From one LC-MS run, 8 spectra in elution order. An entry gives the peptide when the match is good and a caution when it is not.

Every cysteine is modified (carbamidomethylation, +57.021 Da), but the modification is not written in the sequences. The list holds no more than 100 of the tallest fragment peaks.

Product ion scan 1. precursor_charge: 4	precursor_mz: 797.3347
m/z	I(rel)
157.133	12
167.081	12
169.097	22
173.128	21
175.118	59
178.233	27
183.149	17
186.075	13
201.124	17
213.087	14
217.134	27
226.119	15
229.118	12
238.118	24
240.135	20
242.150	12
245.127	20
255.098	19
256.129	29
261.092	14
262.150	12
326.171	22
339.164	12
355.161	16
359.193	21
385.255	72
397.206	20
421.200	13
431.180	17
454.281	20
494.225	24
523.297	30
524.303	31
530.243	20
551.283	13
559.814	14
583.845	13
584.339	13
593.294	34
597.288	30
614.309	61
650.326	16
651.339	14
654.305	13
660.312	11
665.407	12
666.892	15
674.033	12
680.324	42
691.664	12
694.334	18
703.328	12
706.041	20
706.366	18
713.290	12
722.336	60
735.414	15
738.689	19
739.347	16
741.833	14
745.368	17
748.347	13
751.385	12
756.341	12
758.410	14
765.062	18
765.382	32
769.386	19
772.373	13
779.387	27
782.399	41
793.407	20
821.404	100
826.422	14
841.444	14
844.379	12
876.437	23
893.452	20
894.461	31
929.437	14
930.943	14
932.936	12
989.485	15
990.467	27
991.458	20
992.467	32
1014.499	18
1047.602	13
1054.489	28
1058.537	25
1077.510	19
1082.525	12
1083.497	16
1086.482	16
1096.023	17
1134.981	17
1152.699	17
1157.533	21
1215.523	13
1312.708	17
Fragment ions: b7 (821.404), y3 (385.255), y5-98 (614.309), b6 (722.336), y1 (175.118), b5 (593.294), PAS internal (256.129), b15^2 (779.387), PAS-18 internal (238.118), b4 (494.225), EVP internal (326.171), ASVT internal (359.193), y4-98 (454.281), EVPA internal (397.206), a7 (793.407), SDVE internal (431.180), b9 (989.485), y7-98 (772.373)
Proposed peptides:
* KYSDVEVPASVTGHSFASDGDS[Phospho]GTCS[Phospho]PLR	45%
* KYSDVEVPASVTGHSFAS[Phospho]DGDSGTCS[Phospho]PLR	35%
* something unlisted	20%
Too few site-determining ions to place the modification firmly.

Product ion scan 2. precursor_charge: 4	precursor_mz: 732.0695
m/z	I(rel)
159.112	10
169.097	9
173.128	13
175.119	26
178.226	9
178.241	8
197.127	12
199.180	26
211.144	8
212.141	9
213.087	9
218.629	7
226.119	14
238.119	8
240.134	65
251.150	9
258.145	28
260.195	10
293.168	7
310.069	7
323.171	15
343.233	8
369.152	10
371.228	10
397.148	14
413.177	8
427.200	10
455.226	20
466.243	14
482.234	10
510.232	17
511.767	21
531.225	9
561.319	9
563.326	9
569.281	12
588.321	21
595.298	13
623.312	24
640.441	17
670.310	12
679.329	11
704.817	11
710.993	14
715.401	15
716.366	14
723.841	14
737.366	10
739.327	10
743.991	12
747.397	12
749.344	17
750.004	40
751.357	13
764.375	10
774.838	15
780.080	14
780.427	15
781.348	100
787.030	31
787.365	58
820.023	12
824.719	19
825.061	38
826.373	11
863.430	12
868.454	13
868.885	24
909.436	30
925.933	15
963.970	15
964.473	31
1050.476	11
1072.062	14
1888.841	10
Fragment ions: y7 (781.348), b3-18 (240.134), y8 (909.436), b3 (258.145), y1 (175.119), y9^2 (511.767), y8^2 (455.226), DSGH internal (397.148), y4 (466.243), y12^2 (670.310), y10^2 (569.281), y13-98^2 (704.817), b4 (371.228), a4 (343.233)
Proposed peptides:
* GSIILDSGHLS[Phospho]TASS[Phospho]SDDLKGEEGSFR	20%
* GSIILDSGHLSTAS[Phospho]S[Phospho]SDDLKGEEGSFR	15%
* GSIILDSGHLST[Phospho]ASS[Phospho]SDDLKGEEGSFR	15%
* GSIILDS[Phospho]GHLSTASS[Phospho]SDDLKGEEGSFR	15%
* something unlisted	35%
Too few site-determining ions to place the modification firmly.

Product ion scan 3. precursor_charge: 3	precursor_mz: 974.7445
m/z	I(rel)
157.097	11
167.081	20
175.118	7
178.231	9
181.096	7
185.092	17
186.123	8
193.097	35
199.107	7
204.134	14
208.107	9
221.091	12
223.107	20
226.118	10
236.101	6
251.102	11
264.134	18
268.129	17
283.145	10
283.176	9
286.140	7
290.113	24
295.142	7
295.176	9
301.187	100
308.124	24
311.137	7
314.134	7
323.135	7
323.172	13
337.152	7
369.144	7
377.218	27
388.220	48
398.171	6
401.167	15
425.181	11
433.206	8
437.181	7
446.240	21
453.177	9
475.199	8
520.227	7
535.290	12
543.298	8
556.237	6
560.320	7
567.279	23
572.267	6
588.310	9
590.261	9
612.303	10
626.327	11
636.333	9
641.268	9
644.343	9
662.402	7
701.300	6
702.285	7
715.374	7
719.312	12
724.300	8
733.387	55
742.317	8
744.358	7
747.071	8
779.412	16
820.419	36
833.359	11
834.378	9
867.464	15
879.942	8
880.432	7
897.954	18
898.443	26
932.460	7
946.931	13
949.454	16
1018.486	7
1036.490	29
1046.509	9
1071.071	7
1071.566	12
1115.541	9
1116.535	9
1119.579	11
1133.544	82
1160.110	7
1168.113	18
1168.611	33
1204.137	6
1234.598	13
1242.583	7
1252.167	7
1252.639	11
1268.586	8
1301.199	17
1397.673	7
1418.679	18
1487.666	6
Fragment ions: y3 (301.187), y11 (1133.544), y7 (733.387), y4 (388.220), y8 (820.419), a2 (193.097), y10 (1036.490), b3-18 (290.113), b3 (308.124), y11^2 (567.279), PS-18 internal (167.081), YS-28 internal (223.107), y14 (1418.679), y18-98^2 (897.954), PS internal (185.092), PST-18 internal (268.129), y9 (949.454), PSES internal (401.167), y2 (204.134), y12 (1234.598), y18^2 (946.931), y5 (535.290), b2 (221.091), b6 (719.312), PS-28 internal (157.097), YS internal (251.102), YF-28 internal (283.145), y11-17 (1116.535), y3-18 (283.176), y6 (636.333), b4-18 (453.177), y11-18 (1115.541), SPTF internal (433.206), y2-18 (186.123), TP-18 internal (181.096), y15-98^2 (744.358), TP internal (199.107), PSE internal (314.134), y7-18 (715.374), YF internal (311.137), PST internal (286.140), y10-18 (1018.486), b6-18 (701.300), SYF internal (398.171)
Proposed peptides:
* GYSYFTGSS[Phospho]PPLS[Phospho]PSTPSESPTFSPGK	80%
* GYSYFTGS[Phospho]SPPLS[Phospho]PSTPSESPTFSPGK	15%
Too few site-determining ions to place the modification firmly.

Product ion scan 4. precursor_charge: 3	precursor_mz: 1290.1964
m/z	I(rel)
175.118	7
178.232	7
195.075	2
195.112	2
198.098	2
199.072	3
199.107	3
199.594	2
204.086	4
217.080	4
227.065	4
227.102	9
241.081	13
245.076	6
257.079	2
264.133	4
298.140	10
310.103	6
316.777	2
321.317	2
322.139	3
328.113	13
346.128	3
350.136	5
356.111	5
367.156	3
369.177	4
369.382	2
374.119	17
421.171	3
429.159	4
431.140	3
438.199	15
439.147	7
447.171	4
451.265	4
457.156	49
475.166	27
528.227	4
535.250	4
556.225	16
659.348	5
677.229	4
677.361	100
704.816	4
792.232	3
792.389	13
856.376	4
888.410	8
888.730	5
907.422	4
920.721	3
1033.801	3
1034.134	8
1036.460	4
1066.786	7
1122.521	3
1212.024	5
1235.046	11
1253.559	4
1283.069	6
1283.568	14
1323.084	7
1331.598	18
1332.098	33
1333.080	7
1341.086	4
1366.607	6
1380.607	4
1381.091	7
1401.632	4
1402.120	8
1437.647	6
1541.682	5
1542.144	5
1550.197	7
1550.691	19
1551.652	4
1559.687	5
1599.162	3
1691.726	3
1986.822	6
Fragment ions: y5 (677.361), b4-18 (457.156), y22-98^2 M+1 (1332.098), b4 (475.166), y22-98^2 (1331.598), b3 (374.119), b5-18 (556.225), y21-98^2 M+1 (1283.568), DDP internal (328.113), y6 (792.389), b2-18 (241.081), PEA internal (298.140), PE internal (227.102), y1 (175.118), y21-98^2 (1283.069), ED internal (245.076), y12 (1541.682), y5-18 (659.348), b3-18 (356.111), DT internal (217.080), y3 (451.265), y7 (907.422), y8 (1036.460), a4 (447.171), ED-18 internal (227.065), PEAA internal (369.177), a3 (346.128), PE-28 internal (199.107), DT-18 internal (199.072), PP internal (195.112)
Proposed peptides:
* [Acetyl]-SEDTVPEAAS[Phospho]PPPS[Phospho]QGQHYFDRFSEDDPEYLR	50%
* [Acetyl]-SEDTVPEAAS[Phospho]PPPSQGQHYFDRFS[Phospho]EDDPEYLR	40%
Too few site-determining ions to place the modification firmly.

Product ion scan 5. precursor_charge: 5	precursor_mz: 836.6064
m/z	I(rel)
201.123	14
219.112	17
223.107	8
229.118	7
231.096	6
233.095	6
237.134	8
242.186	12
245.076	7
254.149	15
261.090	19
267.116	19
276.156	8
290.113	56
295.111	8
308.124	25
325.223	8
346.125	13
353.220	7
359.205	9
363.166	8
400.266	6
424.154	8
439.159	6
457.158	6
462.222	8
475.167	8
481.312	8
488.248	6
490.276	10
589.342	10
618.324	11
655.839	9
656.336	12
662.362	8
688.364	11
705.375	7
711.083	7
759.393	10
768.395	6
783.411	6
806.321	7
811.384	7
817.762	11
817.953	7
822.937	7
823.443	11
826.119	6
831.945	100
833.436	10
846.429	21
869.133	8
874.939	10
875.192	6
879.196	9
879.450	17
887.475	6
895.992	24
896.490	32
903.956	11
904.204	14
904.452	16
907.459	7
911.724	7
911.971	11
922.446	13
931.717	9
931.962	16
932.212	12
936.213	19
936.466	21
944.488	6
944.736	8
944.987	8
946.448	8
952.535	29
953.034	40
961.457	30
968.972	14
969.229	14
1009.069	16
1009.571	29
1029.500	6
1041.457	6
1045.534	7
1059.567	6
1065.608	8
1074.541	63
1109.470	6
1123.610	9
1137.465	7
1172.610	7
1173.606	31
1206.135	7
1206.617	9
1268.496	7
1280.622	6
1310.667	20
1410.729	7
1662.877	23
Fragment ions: y15^2 (831.945), y9 (1074.541), b3-18 (290.113), y17^2 M+1 (953.034), y16^2 M+1 (896.490), y10 (1173.606), y8 (961.457), y18^2 M+1 (1009.571), y17^2 (952.535), b3 (308.124), y16^2 (895.992), y15 (1662.877), y7 (846.429), y11 (1310.667), y18^2 (1009.069), PGV internal (254.149), TED internal (346.125), y11^2 M+1 (656.336), y15-17^2 (823.443), y5 (618.324), PGVVH internal (490.276), PGVVHV internal (589.342), y11^2 (655.839), y2 (276.156), y19^2 (1065.608), YME internal (424.154), ETED internal (475.167), y4 (462.222), y15-18^2 (822.937), y12^2 (705.375), PGVV internal (353.220), b4 (439.159), y16-17^2 (887.475), y14^2 (783.411)
Proposed peptides:
* GSYMEVEDNRS[Phospho]QVETEDLILKPGVVHVIDIDRGEEK	55%
* GSYMEVEDNRSQVET[Phospho]EDLILKPGVVHVIDIDRGEEK	30%
* GS[Phospho]YMEVEDNRSQVETEDLILKPGVVHVIDIDRGEEK	5%
Too few site-determining ions to place the modification firmly.

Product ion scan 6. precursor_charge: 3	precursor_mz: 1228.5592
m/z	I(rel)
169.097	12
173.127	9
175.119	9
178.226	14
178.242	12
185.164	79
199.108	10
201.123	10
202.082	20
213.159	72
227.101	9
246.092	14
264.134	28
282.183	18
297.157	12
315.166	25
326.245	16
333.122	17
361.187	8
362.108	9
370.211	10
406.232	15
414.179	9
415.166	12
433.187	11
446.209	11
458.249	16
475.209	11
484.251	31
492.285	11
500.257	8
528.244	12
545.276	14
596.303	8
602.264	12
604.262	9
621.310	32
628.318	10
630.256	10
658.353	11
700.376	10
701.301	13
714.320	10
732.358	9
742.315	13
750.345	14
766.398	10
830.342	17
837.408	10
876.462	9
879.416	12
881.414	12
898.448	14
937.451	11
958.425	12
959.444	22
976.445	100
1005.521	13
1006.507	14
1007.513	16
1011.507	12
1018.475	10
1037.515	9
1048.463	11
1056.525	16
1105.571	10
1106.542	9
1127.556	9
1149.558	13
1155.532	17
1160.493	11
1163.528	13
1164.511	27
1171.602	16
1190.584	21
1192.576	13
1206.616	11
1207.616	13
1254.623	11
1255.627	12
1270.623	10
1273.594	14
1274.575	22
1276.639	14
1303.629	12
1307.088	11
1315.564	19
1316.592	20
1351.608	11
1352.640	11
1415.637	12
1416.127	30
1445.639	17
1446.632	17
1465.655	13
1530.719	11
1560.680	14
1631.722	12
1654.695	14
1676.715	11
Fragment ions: y8 (976.445), a2 (185.164), b2 (213.159), y5 (621.310), y4 (484.251), LSN internal (315.166), y13-98 M+1 (1446.632), y13-98 (1445.639), SNM internal (333.122), b3 (326.245), y6 (750.345), PEEHHA internal (701.301), y21-98^2 (1163.528), LSN-18 internal (297.157), y10-98 (1160.493), b6 (658.353), LSNM internal (446.209)
Proposed peptides:
* VILSNMVSISSEPFGHLVDDGDIS[Phospho]DPEEHHAEK	90%

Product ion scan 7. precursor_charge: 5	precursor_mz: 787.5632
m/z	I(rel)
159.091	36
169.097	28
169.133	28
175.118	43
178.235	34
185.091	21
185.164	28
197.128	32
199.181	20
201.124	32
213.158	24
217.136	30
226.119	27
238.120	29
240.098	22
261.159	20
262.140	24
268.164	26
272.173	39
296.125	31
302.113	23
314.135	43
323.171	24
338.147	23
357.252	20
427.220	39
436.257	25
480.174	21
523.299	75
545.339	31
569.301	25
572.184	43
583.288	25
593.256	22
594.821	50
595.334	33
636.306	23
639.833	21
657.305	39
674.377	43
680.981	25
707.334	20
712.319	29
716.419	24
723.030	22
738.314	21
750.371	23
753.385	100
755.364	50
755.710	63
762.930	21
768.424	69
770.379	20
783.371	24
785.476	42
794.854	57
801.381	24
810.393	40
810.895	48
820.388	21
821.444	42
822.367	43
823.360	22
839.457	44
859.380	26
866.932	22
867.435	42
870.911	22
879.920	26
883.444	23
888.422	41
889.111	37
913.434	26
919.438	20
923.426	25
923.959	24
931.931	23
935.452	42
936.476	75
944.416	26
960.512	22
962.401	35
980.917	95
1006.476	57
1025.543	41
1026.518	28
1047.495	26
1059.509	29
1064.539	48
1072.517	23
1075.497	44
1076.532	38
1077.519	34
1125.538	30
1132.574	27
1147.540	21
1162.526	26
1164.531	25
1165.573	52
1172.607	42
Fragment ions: b9 (1075.497), y15^2 M+1 (867.435), b8 (962.401), b6 (712.319), b4^2 (226.119), b10 (1162.526), a9 (1047.495), y6 (716.419), y2 (262.140), b3 (338.147), y15^2 (866.932), b5-18 (593.256), b17-98^2 (919.438)
Proposed peptides:
* AEHICTYSLSPS[Phospho]ELPVAS[Phospho]VEKDSPESPFEVIIDK	15%
* AEHICTYSLSPS[Phospho]ELPVASVEKDSPES[Phospho]PFEVIIDK	15%
* AEHICTYSLSPS[Phospho]ELPVASVEKDS[Phospho]PESPFEVIIDK	10%
* AEHICTYSLSPSELPVASVEKDS[Phospho]PES[Phospho]PFEVIIDK	10%
* something unlisted	50%
Too few site-determining ions to place the modification firmly.

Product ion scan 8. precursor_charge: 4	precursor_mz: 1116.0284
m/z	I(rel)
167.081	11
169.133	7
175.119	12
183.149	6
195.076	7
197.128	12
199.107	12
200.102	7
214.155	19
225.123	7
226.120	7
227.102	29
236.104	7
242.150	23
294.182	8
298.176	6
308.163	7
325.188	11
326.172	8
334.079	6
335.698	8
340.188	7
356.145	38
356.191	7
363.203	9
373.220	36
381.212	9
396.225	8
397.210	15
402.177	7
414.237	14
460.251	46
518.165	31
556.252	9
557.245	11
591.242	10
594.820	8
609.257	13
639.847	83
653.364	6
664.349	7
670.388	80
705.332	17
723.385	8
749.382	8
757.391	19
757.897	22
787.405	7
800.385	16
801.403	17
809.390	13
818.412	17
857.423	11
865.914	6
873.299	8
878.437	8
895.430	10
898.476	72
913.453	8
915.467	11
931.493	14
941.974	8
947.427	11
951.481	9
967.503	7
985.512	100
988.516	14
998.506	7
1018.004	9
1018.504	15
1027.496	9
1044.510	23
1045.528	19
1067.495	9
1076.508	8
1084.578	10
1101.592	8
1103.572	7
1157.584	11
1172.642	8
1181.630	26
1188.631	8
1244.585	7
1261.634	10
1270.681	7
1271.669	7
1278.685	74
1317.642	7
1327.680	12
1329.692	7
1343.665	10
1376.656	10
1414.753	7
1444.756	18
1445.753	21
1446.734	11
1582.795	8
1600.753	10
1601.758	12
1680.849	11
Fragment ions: y9 (985.512), y12^2 (639.847), y6 (670.388), y12 (1278.685), y8 (898.476), y4 (460.251), PEE internal (356.145), y3 (373.220), PE internal (227.102), y11 (1181.630), b2 (242.150), y14-98 M+1 (1445.753), a2 (214.155), y14-98 (1444.756), PHNVQE internal (705.332), b14-18^2 (800.385), b4-17 (397.210), b4 (414.237), b14^2 (809.390), y1 (175.119), PT internal (199.107), PV internal (197.128), b3-18 (325.188), b5-17 (557.245), b15-17^2 (857.423), y10 (1084.578), b8-18 (895.430), y29^2 (1600.753), PPVS internal (381.212), b5-18 (556.252), b3-17 (326.172), y6^2 (335.698), b8 (913.453), PPV internal (294.182), b17-18^2 (941.974), b4-18 (396.225), QP internal (226.120), b2-17 (225.123), PEL internal (340.188), AQ internal (200.102), PV-28 internal (169.133), y9-18 (967.503), y3-17 (356.191), PLS internal (298.176), y6-17 (653.364)
Proposed peptides:
* QLTACPELPHNVQEILGLAQPEEPSS[Phospho]PS[Phospho]PPVSPMPLSPTR	65%
* QLTACPELPHNVQEILGLAQPEEPS[Phospho]SPS[Phospho]PPVSPMPLSPTR	20%
* QLTACPELPHNVQEILGLAQPEEPS[Phospho]S[Phospho]PSPPVSPMPLSPTR	5%
Too few site-determining ions to place the modification firmly.

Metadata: Sample organism: Mus musculus. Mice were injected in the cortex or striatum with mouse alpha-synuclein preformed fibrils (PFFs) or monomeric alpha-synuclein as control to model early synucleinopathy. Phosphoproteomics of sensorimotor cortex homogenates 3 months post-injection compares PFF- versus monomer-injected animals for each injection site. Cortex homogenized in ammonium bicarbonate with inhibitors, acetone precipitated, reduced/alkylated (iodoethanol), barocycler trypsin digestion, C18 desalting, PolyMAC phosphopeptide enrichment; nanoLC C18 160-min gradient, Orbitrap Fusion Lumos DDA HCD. Experimental condition: strain: C57; material: sensorimotor cortex homogenate; treatment: alpha-synuclein preformed fibrils; time: 3 months post-injection; extract: phosphopeptide enrichment (PolyMAC). Cleavage enzyme: trypsin. MS2 spectra: HCD, acquired on Orbitrap Fusion Lumos.